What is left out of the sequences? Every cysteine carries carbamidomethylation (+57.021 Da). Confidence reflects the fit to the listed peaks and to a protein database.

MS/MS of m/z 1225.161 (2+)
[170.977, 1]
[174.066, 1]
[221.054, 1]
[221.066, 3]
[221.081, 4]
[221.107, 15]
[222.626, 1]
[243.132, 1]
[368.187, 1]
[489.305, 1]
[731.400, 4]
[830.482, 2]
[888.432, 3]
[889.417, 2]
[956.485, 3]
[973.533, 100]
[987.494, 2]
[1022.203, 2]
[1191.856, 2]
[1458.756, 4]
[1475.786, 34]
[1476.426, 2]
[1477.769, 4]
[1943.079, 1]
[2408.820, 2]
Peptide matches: unknown
Measured neutral mass: 2448.307 Da

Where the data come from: Digestion protease: trypsin. MS/MS on Q Exactive HF, fragmentation by HCD.